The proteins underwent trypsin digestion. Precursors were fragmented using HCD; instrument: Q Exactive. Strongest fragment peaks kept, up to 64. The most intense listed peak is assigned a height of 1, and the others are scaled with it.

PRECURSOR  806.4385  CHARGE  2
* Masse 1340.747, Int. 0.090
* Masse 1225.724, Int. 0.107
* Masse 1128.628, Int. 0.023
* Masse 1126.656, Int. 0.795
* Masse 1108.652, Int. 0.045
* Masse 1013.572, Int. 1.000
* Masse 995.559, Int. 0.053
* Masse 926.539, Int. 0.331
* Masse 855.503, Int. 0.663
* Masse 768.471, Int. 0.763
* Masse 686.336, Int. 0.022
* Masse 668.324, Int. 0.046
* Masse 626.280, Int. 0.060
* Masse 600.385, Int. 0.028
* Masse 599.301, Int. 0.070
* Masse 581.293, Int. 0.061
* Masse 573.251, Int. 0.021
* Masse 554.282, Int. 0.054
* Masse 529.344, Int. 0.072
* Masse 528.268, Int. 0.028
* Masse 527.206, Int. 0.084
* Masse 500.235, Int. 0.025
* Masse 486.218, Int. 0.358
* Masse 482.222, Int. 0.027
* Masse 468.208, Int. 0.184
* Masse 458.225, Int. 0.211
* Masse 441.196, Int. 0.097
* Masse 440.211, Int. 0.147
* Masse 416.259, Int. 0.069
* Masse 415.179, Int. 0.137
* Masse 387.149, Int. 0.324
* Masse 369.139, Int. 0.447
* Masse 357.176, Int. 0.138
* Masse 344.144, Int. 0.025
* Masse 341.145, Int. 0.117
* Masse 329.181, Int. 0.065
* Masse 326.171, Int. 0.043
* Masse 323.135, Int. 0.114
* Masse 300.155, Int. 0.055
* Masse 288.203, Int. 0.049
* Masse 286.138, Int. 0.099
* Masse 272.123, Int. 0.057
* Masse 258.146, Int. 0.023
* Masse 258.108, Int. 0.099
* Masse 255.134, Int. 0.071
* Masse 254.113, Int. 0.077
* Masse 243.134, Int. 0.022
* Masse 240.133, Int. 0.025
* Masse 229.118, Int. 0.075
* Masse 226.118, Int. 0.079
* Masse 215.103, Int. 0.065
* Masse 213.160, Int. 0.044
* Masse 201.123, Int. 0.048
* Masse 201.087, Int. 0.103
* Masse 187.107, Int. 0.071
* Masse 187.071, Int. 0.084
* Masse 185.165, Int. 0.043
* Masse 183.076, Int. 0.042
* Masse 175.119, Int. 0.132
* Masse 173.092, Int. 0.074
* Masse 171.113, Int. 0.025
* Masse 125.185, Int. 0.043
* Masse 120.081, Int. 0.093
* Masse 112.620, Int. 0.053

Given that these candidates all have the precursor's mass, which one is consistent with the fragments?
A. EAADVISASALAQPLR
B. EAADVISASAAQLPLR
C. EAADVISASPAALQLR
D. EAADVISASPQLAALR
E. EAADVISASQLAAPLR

C

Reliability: confident
Interpreted peaks: 173.092 = a(2); 175.119 = y(1); 183.076 = b(2)-H2O; 185.165 = internal VI-CO; 187.071 = internal AD; 187.107 = internal DV-CO; 201.087 = b(2); 201.123 = internal IS; 213.160 = internal VI; 215.103 = internal DV; 240.133 = internal PAA; 254.113 = b(3)-H2O; 258.108 = internal AAD; 272.123 = b(3); 286.138 = internal ADV; 288.203 = y(2); 357.176 = internal AADV; 369.139 = b(4)-H2O; 387.149 = b(4); 416.259 = y(3); 458.225 = a(5); 468.208 = b(5)-H2O; 486.218 = b(5); 529.344 = y(4); 581.293 = b(6)-H2O; 599.301 = b(6); 600.385 = y(5); 668.324 = b(7)-H2O; 686.336 = b(7); 768.471 = y(7); 855.503 = y(8); 926.539 = y(9); 995.559 = y(10)-H2O; 1013.572 = y(10); 1108.652 = y(11)-H2O; 1126.656 = y(11); 1225.724 = y(12); 1340.747 = y(13)